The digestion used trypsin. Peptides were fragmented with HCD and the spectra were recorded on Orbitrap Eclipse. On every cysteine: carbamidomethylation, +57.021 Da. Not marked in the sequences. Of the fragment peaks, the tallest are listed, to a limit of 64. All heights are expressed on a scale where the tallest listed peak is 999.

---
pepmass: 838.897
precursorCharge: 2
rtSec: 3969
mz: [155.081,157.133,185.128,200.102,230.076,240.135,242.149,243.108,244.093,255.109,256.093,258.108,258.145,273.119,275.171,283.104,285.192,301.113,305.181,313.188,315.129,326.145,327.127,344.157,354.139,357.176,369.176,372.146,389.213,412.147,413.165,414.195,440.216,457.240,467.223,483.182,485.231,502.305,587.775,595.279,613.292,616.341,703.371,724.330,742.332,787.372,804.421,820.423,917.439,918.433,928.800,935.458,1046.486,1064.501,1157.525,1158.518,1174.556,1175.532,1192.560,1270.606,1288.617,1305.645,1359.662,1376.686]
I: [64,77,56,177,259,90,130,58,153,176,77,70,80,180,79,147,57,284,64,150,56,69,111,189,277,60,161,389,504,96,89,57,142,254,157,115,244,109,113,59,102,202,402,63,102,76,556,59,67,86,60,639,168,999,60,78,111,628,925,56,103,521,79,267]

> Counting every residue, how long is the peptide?
Its length is 16 residues.

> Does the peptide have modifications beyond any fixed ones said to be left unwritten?
No, nothing to report.

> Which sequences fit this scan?
1. GDGAALQEMTSNINQK (99%)

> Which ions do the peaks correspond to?
157.133	internal AL-CO
185.128	internal AL
200.102	internal GAA
230.076	b3
242.149	internal LQ
243.108	internal NQ
244.093	internal DGA
258.108	internal QE
258.145	y2-NH3
273.119	a4
275.171	y2
283.104	b4-H2O
301.113	b4
313.188	internal ALQ
315.129	internal DGAA
344.157	a5
354.139	b5-H2O
372.146	b5
389.213	y3
457.240	a6
467.223	b6-H2O
485.231	b6
587.775	y10-H2O++
595.279	b7-H2O
613.292	b7
616.341	y5
703.371	y6
724.330	b8-H2O
742.332	b8
804.421	y7
918.433	y8-NH3
935.458	y8
1046.486	y9-H2O
1064.501	y9
1174.556	y10-H2O
1175.532	y10-NH3
1192.560	y10
1288.617	y11-NH3
1305.645	y11
1359.662	y12-NH3
1376.686	y12

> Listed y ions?
y2, y3, y5, y6, y7, y8, y9, y10, y11 and y12.

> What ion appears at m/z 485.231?
The ion b6 accounts for m/z 485.231: the first 6 residues (GDGAAL), charge 1+.

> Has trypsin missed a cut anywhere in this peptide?
No.

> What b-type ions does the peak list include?
b3, b4, b5, b6, b7 and b8.